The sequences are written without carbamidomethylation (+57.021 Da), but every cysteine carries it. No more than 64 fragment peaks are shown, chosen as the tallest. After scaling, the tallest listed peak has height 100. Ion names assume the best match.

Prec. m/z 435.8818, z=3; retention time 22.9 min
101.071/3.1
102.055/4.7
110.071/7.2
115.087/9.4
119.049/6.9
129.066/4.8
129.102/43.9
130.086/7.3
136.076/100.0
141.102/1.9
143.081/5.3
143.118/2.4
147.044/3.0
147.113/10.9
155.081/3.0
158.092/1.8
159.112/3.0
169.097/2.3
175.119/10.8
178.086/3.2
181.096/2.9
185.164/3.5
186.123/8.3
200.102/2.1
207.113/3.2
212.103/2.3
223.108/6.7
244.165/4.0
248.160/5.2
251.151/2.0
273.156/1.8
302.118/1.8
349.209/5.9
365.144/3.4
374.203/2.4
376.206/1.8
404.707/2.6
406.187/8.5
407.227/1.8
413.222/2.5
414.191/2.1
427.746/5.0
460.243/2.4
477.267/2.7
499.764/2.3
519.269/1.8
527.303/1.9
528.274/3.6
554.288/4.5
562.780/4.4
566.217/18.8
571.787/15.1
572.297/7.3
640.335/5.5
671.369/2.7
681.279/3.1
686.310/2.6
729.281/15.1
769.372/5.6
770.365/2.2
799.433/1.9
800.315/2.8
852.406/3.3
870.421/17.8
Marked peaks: 147.113 [y1], 248.160 [y2], 349.209 [y3], 477.267 [y4], 640.335 [y5], 769.372 [y6], 870.421 [y7], 499.764 [y8 2+], 528.274 [y9 2+], 571.787 [y10 2+], 129.102 [y1-H2O], 130.086 [y1-NH3], 460.243 [y4-NH3], 852.406 [y7-H2O], 519.269 [y9-H2O 2+], 562.780 [y10-H2O 2+], 406.187 [b7-H2O 2+], 223.108 [a2], 186.123 [GK internal], 273.156 [SGK internal], 374.203 [SGKT internal], 101.071 [immonium Q], 102.055 [immonium E], 136.076 [immonium Y]
Assignment: YSGKTEYQTTK
Match probability: 99%
Mods: none; Taxon: Mus musculus; Observed mass: 1304.624 Da; Residues whose order the peaks leave open: none

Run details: The specimen is from Mus musculus. Sample details: genotype: wild type; material: lung; extract: integral membrane fraction (carbonate-extracted); time: adult. Digestion was done with trypsin.